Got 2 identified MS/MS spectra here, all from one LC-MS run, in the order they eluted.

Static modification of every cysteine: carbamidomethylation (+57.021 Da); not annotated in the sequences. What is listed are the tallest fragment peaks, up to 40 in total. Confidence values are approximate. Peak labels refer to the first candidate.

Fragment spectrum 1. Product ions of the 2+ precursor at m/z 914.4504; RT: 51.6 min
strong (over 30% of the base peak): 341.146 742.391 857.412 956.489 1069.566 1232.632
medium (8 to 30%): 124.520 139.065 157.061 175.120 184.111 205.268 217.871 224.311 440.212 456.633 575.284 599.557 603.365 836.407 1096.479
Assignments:
m/z 175.120: y1
m/z 742.391: y6
m/z 857.412: y7
m/z 956.489: y8
m/z 1069.566: y9
m/z 1232.632: y10
m/z 836.407: y14^2
m/z 157.061: b1
m/z 341.146: a3
m/z 440.212: PDQV internal
Likeliest peptide: [+42.0106]-NPDQVYLVDYGLAYR (confidence 99%)
Cleavages seen: 7 of 14; Precursor neutral mass: 1826.886 Da

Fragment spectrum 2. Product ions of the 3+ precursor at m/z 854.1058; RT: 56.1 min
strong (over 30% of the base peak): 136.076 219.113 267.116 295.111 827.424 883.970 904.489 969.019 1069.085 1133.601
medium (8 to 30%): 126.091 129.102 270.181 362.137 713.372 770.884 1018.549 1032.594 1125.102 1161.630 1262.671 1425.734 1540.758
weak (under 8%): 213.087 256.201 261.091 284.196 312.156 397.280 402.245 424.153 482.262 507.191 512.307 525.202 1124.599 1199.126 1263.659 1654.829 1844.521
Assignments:
m/z 402.245: y3
m/z 904.489: y7
m/z 1032.594: y8
m/z 1161.630: y9
m/z 1262.671: y10
m/z 1425.734: y11
m/z 713.372: y11^2
m/z 1540.758: y12
m/z 770.884: y12^2
m/z 827.424: y13^2
m/z 883.970: y14^2
m/z 969.019: y15^2
m/z 1018.549: y16^2
m/z 1069.085: y17^2
m/z 1133.601: y18^2
m/z 1199.126: y19^2
m/z 295.111: b2
m/z 424.153: b3
m/z 525.202: b4
m/z 1124.599: y18-18^2
m/z 507.191: b4-18
m/z 267.116: a2
m/z 256.201: K[+42.0106]L-28 internal
m/z 261.091: ME internal
m/z 270.181: VK[+42.0106] internal
m/z 284.196: K[+42.0106]L internal
m/z 362.137: MET internal
m/z 397.280: K[+42.0106]LL internal
m/z 512.307: K[+42.0106]LLD internal
m/z 126.091: immonium K(ac)-17
m/z 136.076: immonium Y
Likeliest peptide: YMETVK[+42.0106]LLDYTEKPLYENLR (confidence 99%)
Cleavages seen: 14 of 19; Precursor neutral mass: 2559.296 Da

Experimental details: The biological material was derived from Homo sapiens. Proteolytic enzyme: trypsin. The fragments were produced by HCD.